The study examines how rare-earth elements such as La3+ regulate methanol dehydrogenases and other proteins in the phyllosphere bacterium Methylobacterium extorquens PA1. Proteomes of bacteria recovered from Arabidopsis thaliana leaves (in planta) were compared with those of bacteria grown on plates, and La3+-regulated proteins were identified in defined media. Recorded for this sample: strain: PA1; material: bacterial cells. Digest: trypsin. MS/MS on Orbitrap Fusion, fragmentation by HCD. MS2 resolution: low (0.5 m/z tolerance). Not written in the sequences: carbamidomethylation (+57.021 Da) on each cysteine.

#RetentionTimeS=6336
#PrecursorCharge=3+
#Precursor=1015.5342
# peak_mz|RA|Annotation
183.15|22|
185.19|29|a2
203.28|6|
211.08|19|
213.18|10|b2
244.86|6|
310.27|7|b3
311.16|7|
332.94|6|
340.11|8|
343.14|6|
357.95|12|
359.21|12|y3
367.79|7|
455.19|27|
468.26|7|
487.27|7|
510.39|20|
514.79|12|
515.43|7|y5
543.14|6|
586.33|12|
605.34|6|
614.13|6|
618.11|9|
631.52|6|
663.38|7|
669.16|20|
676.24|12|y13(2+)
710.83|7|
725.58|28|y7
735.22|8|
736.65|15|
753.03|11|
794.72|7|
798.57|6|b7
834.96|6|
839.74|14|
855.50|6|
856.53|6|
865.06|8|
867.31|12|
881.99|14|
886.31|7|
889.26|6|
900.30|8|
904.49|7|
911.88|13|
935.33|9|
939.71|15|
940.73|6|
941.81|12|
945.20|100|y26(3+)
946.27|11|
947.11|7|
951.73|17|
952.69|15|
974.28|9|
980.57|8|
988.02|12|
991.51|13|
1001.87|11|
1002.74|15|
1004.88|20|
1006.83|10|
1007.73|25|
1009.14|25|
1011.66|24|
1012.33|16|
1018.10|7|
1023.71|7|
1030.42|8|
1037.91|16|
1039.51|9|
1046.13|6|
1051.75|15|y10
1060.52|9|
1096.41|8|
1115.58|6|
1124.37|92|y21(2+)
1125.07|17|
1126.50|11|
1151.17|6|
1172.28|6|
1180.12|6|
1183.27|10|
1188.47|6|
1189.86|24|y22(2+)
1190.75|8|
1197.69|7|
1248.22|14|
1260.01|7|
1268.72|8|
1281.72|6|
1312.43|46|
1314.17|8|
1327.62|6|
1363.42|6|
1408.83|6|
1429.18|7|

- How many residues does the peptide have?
  It contains 28 residues.

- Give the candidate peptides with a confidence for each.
  IVPIEDMPFLEDGTHADIVLNPLGVPSR
Assignment confidence: 99%

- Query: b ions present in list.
  b2, b3 and b7.

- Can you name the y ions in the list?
  y3, y5, y7, y10, y13, y21, y22 and y26.

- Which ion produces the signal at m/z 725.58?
  The signal at m/z 725.58 is annotated y7: the last 7 residues (PLGVPSR), charge 1+.

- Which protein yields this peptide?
  DNA-directed RNA polymerase subunit beta (rpoB, A9W8N8), residues 1099 to 1126.